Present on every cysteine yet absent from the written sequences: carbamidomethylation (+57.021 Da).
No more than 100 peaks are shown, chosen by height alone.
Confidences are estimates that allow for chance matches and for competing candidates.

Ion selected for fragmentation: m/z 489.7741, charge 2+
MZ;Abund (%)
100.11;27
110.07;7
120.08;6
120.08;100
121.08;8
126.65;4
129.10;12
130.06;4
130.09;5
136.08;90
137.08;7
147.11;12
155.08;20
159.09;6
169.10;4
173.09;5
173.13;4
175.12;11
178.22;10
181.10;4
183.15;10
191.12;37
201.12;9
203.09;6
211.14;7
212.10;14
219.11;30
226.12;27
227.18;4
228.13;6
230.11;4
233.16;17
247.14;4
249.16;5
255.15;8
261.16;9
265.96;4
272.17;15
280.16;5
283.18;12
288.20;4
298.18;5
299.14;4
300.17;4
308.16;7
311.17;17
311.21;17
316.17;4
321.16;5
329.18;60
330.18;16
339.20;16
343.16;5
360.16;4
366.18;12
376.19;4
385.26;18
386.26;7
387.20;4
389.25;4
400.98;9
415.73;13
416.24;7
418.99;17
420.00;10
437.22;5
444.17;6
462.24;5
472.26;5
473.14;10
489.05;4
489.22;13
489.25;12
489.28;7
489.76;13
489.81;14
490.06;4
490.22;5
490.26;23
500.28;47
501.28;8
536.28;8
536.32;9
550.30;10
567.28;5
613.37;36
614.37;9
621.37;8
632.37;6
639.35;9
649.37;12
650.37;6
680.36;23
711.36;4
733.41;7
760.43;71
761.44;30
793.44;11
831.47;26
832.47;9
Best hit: FAFLDLPR 0.99
Share of listed intensity explained: 36%
Bond coverage: 7 of 7
Termini: one end was not made by the enzyme
Stretches of unproven order: none
Marked peaks:
- 120.08: immonium F
- 121.08: immonium F iso1
- 175.12: y1
- 191.12: a2
- 219.11: b2
- 255.15: y2-NH3
- 272.17: y2
- 366.18: b3
- 376.19: internal-FLD
- 385.26: y3
- 386.26: y3 iso1
- 500.28: y4
- 501.28: y4 iso1
- 613.37: y5
- 614.37: y5 iso1
- 760.43: y6
- 761.44: y6 iso1
- 831.47: y7
- 832.47: y7 iso1

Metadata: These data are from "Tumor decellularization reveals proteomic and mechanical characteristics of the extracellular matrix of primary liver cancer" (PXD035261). The biological material was derived from Homo sapiens. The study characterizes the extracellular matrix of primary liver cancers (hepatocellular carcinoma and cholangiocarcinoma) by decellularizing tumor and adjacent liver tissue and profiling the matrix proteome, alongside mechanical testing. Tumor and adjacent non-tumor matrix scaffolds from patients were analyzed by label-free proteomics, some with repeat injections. Digestion was done with trypsin. Mass spectrometer: Orbitrap Fusion Lumos. Fragmentation method: HCD.